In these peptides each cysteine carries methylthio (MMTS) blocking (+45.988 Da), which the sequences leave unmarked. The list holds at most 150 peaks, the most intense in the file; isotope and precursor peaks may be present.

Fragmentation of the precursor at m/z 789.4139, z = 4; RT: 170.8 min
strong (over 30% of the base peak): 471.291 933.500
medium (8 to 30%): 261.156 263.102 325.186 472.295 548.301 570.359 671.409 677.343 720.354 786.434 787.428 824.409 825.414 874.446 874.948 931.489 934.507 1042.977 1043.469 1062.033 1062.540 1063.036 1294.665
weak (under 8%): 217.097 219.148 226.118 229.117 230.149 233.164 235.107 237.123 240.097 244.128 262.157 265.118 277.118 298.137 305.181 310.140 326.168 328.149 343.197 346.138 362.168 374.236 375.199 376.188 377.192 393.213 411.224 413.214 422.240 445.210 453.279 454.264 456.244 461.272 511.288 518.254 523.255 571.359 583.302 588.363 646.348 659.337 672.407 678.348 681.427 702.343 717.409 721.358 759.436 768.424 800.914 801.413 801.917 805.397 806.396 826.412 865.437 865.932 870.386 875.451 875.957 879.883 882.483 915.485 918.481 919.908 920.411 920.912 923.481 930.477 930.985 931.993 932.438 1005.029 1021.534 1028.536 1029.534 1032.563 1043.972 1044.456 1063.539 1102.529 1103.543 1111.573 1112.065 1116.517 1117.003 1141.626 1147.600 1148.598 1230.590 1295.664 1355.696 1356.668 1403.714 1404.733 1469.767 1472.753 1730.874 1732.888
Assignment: YTKPTEPN(deam)GIKLEQFIFDVFDTVPLNK
Chance of being right: 0.98
Competing matches: nothing close
Chemical formula: C148H224N32O44
Theoretical neutral mass: 3153.6274 Da
Matched intensity: 68%
Bond coverage: 18 of 26
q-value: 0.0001
Organism: Saccharomyces cerevisiae
Observed mass: 3153.626 Da
Order not fixed by the main ion series: Y1-T2, P4-E6, P7-N8, G9-I10, K11-E13, N26-K27
Peak identities: int(TK) (230.149); int(FD-CO) (235.107); a2 (237.123); y2-NH3 (244.128); y2 (261.156); y2+i (262.157); int(FD) (263.102); b2 (265.118); int(PTE-H2O) (310.140); int(PLN) (325.186); int(PTE) (328.149); int(FDV) (362.168); y3 (374.236); b3-H2O (375.199); b3-NH3 (376.188); b3 (393.213); y4-H2O (453.279); y4-NH3 (454.264); int(KPTE) (456.244); y4 (471.291); y4+i (472.295); int(PN(deam)GIK) (511.288); int(FIFD) (523.255); y5 (570.359); y5+i (571.359); b15^3 (583.302); y6 (671.409); y6+i (672.407); b6-H2O (702.343); b6 (720.354); b6+i (721.358); y7-H2O (768.424); y7 (786.434); b14^2 (800.914); b14^2+i (801.413); b14^2+2i (801.917); b15-H2O^2 (865.437); b15-H2O^2+i (865.932); b15^2 (874.446); b15^2+i (874.948); b15^2+2i (875.451); b15^2+3i (875.957); y8-H2O (915.485); b16^2 (930.985); b16^2+i (931.489); b16^2+2i (931.993); b8 (932.438); y8 (933.500); y8+i (934.507); y9 (1032.563); b18^2 (1062.033); b18^2+i (1062.540); b18^2+2i (1063.036); b18^2+3i (1063.539); b10 (1102.529); b19^2 (1111.573); b19^2+i (1112.065); y10 (1147.600); y10+i (1148.598); y11 (1294.665); y11+i (1295.664); b13 (1472.753); b15-NH3 (1730.874)

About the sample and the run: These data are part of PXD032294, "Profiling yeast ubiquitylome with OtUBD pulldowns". The sample was sourced from Saccharomyces cerevisiae. The sample: material: whole cell lysate, affinity pulldown eluate; medium: YPD; time: mid-exponential phase. Digestion of the proteins employed trypsin. Instrument used: Q Exactive.